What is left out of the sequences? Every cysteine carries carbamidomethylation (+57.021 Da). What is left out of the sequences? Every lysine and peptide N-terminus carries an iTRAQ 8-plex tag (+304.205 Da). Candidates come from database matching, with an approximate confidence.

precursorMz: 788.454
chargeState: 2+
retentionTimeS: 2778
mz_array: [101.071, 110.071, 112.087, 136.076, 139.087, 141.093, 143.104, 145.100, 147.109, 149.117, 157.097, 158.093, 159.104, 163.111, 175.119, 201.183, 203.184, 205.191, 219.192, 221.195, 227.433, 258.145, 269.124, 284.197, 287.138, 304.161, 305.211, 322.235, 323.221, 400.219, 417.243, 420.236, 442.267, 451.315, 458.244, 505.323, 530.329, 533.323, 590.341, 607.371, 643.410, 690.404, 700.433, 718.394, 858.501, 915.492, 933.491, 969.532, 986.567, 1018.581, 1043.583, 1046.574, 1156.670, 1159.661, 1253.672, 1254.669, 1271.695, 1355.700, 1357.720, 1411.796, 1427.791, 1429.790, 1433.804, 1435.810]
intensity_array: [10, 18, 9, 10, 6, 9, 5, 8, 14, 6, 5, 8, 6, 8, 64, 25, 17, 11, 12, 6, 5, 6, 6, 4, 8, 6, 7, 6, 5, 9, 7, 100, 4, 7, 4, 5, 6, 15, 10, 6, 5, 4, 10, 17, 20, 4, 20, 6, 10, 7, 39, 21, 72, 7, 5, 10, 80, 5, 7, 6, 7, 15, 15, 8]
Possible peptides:
  DLGQASGLLLER, 99%
Modified residues: only the fixed ones
Chemical formula: C61[13C]7H118N19[15N]O22
Calculated monoisotopic mass: 1574.8935 Da
Intensity explained: 58%
Bonds covered: 10 of 11
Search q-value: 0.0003
Observed mass: 1574.893 Da
Residues whose order the peaks leave open: A5-S6
Interpreted peaks: y1 +R 175.119 | y2 +E 304.161 | y3 +L 417.243 | y4 +L 530.329 | y5 +L 643.410 | y6 +G 700.433 | y8 +AS 858.501 | y9 +Q 986.567 | y10 +G 1043.583 | y11 +L 1156.670 | b1 +D 420.236 | b2 +L 533.323 | b3 +G 590.341 | b4 +Q 718.394 | b7 +ASG 933.491 | b8 +L 1046.574 | b9 +L 1159.661 | y1-NH3 158.093 | y2-NH3 287.138 | y3-NH3 400.219 | y9-NH3 969.532 | b7-H2O 915.492 | a2 505.323 | a4 690.404 | a8 1018.581 | int SGL 258.145 | int GLL 284.197 | immonium Q 101.071 | immonium R-NH3 112.087 | intact tag 305.211

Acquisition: The sample comes from Capra hircus. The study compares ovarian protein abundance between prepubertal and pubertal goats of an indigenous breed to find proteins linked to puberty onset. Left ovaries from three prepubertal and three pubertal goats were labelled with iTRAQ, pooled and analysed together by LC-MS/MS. Recorded for this sample: strain: Anhui white goat; material: ovary; itraq mix: prepubertal and pubertal ovaries. The enzyme used for digestion was trypsin. The spectra were recorded on Q Exactive HF.